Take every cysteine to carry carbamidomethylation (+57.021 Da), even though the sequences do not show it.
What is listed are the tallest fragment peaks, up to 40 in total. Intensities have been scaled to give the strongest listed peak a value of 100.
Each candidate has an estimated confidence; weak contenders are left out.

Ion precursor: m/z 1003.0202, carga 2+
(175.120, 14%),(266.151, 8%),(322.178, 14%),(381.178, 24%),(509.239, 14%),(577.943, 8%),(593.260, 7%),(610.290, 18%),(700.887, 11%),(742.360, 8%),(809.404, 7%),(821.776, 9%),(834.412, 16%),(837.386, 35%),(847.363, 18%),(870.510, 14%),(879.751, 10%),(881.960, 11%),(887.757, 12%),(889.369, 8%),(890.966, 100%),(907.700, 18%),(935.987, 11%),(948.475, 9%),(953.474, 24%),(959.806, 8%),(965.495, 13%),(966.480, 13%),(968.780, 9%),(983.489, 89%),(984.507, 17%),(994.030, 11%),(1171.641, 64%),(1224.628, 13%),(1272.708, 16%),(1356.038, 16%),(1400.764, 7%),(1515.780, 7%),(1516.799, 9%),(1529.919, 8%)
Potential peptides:
1. [Gln->pyro-Glu]-QLPPADQTPASTEGGGVLKR 0.90
Modified residues: cyclisation to pyroglutamate on the N-terminus | Molecular formula: C86H141N25O30 | Calculated monoisotopic mass: 2004.0276 Da | Matched intensity: 46% | Bonds covered: 7 of 19 | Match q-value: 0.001 | Precursor neutral mass: 2004.026 Da | Order not shown by the fragments: Q1-L2, P4-A5, P9-K19
Peaks accounted for:
mz,ion
890.966,y18(2+)
1171.641,y12
381.178,internal PPAD
610.290,internal PPADQT
834.412,b8
1272.708,y13
322.178,b3
175.120,y1
509.239,internal PPADQ
700.887,y14(2+)
994.030,precursor-H2O(2+)
881.960,y18-H2O(2+)
266.151,internal PPA
1515.780,y15
1400.764,y14

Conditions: Protein cleavage by trypsin. Mass spectrometer LTQ Orbitrap Elite, fragmentation HCD.